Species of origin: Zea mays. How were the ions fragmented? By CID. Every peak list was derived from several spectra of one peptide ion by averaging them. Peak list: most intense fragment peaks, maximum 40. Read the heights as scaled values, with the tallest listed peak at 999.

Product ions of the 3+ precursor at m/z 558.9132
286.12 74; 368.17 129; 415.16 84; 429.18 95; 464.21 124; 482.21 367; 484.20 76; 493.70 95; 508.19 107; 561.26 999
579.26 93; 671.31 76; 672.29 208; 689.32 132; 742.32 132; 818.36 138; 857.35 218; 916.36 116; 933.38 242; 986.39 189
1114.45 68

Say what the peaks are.
| m/z | ion |
|---|---|
| 286.12 | int(PGM) |
| 368.17 | b3 |
| 415.16 | int(PGME) |
| 429.18 | b7(2+) |
| 464.21 | y4 |
| 482.21 | b4 |
| 493.70 | b8(2+) |
| 561.26 | y5 |
| 579.26 | b5 |
| 671.31 | y6-H2O |
| 672.29 | y6-NH3 |
| 689.32 | y6 |
| 742.32 | b6 |
| 818.36 | y7 |
| 857.35 | b7 |
| 916.36 | y8-NH3 |
| 933.38 | y8 |
| 986.39 | b8 |
| 1114.45 | b9 |

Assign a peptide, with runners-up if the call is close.
1. VMHNPYDEQPGMEK - near certain, 99%

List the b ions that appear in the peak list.
b3, b4, b5, b6, b7, b8 and b9.

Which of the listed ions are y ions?
y4, y5, y6, y7 and y8.

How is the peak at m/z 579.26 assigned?
The signal at m/z 579.26 is annotated b5: the first 5 residues (VMHNP), charge 1+.